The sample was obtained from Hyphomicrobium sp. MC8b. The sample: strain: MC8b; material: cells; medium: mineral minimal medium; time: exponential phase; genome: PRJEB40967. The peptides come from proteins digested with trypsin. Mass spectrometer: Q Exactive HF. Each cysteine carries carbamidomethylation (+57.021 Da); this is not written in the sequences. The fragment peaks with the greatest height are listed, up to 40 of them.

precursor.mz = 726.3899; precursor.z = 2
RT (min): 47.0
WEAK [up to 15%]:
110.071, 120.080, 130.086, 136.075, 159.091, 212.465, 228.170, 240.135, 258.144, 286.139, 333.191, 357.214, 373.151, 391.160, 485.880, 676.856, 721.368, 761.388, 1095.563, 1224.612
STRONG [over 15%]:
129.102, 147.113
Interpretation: VKEFNLKEMWK, probability 99%
Formula: C68H106N16O17S | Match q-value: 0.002 | Protein match: Isocitrate dehydrogenase [NADP] (HYPDE_33618, N0BCY6) | Location: 83-93 | Precursor neutral mass: 1450.765 Da
Labelled peaks: 147.113 = y1 | 333.191 = y2 | 721.368 = y5 | 1095.563 = y8 | 1224.612 = y9 | 676.856 = y10++ | 228.170 = b2 | 357.214 = b3 | 129.102 = y1-H2O | 130.086 = y1-NH3 | 373.151 = int(EFN-H2O) | 391.160 = int(EFN) | 120.080 = imm F | 159.091 = imm W